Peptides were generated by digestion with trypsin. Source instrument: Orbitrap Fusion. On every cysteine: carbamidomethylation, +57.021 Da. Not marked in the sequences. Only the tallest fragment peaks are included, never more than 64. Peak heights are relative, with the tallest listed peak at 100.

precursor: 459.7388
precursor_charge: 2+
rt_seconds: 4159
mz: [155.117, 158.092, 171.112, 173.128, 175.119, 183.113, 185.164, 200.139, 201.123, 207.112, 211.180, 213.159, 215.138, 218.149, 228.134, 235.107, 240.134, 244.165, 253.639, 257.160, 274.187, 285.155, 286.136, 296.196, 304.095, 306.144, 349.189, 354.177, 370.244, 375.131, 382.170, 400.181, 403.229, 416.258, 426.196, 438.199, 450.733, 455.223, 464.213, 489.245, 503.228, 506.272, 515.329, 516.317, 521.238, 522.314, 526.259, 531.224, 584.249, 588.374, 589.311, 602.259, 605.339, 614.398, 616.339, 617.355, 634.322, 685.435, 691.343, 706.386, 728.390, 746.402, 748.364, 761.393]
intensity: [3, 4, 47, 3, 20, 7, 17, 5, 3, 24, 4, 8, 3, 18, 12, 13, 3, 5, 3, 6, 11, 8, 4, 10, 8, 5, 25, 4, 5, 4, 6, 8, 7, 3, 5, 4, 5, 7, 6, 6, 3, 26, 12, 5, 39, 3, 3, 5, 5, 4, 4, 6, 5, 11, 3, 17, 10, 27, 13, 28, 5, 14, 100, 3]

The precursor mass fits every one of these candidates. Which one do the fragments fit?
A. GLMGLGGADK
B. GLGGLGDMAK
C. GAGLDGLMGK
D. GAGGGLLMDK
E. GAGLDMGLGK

B - GLGGLGDMAK.

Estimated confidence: confident
Annotated peaks:
171.112	b2
200.139	a3
201.123	y2-17
218.149	y2
228.134	b3
257.160	a4
285.155	b4
304.095	GDM internal
349.189	y3
375.131	GDMA internal
450.733	precursor-18(2+)
464.213	y4
503.228	y5-18
521.238	y5
634.322	y6
691.343	y7
748.364	y8